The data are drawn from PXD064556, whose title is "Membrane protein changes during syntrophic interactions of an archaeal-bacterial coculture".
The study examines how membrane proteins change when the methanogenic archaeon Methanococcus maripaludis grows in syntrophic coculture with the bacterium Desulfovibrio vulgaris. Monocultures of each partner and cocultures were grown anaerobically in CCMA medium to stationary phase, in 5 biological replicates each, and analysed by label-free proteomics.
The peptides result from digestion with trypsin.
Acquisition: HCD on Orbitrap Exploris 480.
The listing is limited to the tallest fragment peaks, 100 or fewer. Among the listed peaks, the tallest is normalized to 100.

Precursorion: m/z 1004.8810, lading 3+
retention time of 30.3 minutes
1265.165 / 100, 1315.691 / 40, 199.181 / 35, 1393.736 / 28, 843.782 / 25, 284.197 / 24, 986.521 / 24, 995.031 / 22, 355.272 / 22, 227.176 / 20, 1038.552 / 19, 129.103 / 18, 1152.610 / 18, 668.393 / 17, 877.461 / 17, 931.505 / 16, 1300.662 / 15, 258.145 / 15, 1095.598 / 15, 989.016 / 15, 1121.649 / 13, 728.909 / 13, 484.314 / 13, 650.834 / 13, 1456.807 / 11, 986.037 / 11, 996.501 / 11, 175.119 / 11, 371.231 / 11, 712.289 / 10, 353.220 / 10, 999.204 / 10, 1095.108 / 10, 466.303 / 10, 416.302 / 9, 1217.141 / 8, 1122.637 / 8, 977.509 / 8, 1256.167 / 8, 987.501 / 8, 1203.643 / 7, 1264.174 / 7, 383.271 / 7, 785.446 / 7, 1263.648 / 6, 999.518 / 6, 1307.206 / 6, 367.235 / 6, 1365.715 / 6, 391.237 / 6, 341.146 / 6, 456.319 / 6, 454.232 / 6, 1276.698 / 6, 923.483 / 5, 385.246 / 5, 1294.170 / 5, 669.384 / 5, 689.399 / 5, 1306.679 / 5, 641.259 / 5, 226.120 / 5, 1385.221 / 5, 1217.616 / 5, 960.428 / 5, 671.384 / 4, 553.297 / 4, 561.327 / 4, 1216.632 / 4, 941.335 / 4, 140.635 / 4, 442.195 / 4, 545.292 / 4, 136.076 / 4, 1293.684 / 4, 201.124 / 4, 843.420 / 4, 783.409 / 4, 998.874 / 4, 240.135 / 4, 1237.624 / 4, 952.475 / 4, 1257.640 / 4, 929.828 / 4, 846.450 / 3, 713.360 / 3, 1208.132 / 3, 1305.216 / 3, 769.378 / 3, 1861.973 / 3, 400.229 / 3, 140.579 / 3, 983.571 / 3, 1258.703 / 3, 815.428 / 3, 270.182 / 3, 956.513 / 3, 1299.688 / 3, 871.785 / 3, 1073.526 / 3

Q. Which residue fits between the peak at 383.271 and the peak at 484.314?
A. Between the peaks lies a gap of 101.043, matching threonine (T), for which the residue mass is 101.048.

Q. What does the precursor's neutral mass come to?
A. 3011.621 Da, found by subtracting 1.00728 from the m/z and multiplying the difference by 3.

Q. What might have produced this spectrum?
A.
* LIGVTPQDIVDYELPTHPLKDHDIKR (very high, 99%)

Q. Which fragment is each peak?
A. {"immonium Y": 136.08, "y(1)": 175.12, "a(2)": 199.18, "internal VT": 201.12, "internal PQ": 226.12, "b(2)": 227.18, "internal GVT-H2O": 240.14, "internal GVT": 258.15, "internal IGV": 270.18, "b(3)": 284.20, "internal PQD": 341.15, "a(4)": 355.27, "internal IGVT": 371.23, "b(4)": 383.27, "y(3)": 416.30, "internal TPQD": 442.20, "internal PQDI": 454.23, "a(5)": 456.32, "b(5)-H2O": 466.30, "b(5)": 484.31, "internal PQDIV": 553.30, "y(9)^2": 561.33, "y(5)": 668.39, "y(11)-H2O^2": 671.38, "y(12)^2": 728.91, "y(6)": 783.41, "y(13)^2": 785.45, "y(15)^2": 931.51, "b(18)-NH3^2": 986.52, "y(16)^2": 989.02, "b(18)^2": 995.03, "p-H2O^3": 998.87, "p-NH3^3": 999.20, "y(17)^2": 1038.55, "y(18)^2": 1095.11, "y(9)": 1121.65, "y(19)^2": 1152.61, "y(20)-NH3^2": 1208.13, "y(20)^2": 1216.63, "y(20)^2+i": 1217.14, "y(21)-H2O^2": 1256.17, "y(10)": 1258.70, "y(21)^2": 1265.17, "y(22)-H2O^2": 1306.68, "y(22)^2": 1315.69, "y(24)-NH3^2": 1385.22, "y(24)^2": 1393.74, "y(12)": 1456.81}

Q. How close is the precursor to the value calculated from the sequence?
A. +4.4 ppm, based on a calculated m/z of 1004.8766.

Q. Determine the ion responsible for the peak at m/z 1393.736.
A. The ion y(24)^2 accounts for m/z 1393.736: the last 24 residues (GVTPQDIVDYELPTHPLKDHDIKR), charge 2+.

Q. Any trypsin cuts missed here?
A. 2; cleavage was missed after K20 and K25.